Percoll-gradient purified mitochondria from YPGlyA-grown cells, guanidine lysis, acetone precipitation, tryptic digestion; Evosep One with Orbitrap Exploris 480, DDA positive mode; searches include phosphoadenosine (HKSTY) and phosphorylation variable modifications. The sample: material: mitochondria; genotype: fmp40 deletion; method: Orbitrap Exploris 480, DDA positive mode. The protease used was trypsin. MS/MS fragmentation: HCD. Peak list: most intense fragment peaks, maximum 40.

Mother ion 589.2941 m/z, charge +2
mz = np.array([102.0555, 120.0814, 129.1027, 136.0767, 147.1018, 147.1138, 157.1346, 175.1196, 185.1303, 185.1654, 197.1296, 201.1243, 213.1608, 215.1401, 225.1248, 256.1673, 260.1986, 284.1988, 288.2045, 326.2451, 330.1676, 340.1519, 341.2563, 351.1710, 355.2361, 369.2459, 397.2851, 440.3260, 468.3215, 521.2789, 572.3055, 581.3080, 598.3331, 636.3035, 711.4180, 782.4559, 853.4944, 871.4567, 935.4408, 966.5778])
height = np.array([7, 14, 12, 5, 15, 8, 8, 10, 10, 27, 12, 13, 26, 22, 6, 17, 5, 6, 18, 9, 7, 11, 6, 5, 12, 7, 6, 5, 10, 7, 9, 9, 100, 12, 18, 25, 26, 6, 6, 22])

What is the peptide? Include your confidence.
* EIDALDGLM[+15.9949]GK, probability 99%

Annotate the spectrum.
mz,ion
102.0555,a1
129.1027,y1-H2O
147.1138,y1
215.1401,a2
225.1248,b2-H2O
330.1676,a3
340.1519,b3-H2O
351.1710,y3
521.2789,y5
572.3055,y6-CH4SO
636.3035,y6
871.4567,y9-CH4SO
935.4408,y9
Probable second peptide in the scan: LVLAAIPPTQR (2+), giving y1 175.1196, b2 213.1608, b3 326.2451, b4 397.2851, b5 468.3215, y5 598.3331, y6 711.4180, y7 782.4559, y8 853.4944, y9 966.5778